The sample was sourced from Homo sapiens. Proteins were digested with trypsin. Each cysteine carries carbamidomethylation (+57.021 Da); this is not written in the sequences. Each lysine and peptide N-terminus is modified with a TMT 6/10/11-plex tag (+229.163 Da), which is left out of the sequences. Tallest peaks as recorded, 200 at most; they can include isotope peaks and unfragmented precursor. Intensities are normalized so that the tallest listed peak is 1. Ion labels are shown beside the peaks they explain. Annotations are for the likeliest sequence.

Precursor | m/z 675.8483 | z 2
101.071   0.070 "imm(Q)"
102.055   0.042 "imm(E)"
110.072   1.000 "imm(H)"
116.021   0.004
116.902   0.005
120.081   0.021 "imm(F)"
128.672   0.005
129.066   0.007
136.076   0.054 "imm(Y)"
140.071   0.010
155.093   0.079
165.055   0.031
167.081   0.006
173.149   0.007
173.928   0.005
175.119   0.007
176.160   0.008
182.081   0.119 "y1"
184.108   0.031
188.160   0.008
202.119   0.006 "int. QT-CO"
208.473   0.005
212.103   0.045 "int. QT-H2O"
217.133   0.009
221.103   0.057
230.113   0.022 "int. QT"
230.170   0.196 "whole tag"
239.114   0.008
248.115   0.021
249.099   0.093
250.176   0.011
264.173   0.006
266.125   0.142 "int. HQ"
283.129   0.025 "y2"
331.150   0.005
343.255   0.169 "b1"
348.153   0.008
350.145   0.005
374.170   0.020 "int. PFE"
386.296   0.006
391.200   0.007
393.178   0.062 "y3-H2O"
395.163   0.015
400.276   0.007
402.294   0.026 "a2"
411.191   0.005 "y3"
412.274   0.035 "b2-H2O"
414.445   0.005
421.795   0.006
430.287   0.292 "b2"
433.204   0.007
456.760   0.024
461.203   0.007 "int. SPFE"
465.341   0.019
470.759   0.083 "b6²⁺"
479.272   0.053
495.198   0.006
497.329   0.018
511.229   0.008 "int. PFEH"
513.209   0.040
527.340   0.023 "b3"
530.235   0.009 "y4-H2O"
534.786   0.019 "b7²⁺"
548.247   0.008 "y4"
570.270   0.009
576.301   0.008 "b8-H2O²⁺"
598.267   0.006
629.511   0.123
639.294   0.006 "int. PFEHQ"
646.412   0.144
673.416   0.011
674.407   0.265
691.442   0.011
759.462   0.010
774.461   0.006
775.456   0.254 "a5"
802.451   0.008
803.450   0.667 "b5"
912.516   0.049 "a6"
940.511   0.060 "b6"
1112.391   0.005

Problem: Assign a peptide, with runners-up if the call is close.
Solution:
1. ISPFEHQTY 99%

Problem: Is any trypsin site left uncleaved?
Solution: There are none.

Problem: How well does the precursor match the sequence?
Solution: Compared with the calculated m/z (675.8482), the error amounts to +0.1 ppm.

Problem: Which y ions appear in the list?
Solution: y1, y2, y3 and y4.